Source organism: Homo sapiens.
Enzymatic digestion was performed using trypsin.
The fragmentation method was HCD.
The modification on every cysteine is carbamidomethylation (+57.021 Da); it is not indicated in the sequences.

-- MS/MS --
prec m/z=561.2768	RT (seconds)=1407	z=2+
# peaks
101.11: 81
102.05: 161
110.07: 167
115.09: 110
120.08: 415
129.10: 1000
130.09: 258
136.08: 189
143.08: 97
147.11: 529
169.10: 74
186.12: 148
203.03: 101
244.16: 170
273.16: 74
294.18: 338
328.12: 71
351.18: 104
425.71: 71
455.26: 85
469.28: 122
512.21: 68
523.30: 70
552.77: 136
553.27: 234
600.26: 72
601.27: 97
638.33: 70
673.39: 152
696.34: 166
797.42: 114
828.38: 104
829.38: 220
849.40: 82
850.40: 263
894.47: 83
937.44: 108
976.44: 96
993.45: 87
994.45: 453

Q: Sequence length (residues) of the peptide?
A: The peptide has 10 residues.

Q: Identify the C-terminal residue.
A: That is lysine (K).

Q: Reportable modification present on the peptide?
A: Negative.

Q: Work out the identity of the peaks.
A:
y1-18	129.10
y1	147.11
imm. F	120.08
y2	294.18
y1-17	130.09
imm. E	102.05
b2	186.12
b8	828.38
y9	993.45
y7	849.40
a1	101.11
b3	273.16
b2-17	169.10
b6	600.26
internal PDD	328.12

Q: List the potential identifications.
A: KGSPDDVEFK
Chance of being right: 99%

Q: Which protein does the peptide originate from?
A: Tyrosine-protein phosphatase non-receptor type substrate 1 (SIRPA, P78324), residues 126 to 135 (shared; other genes: 1).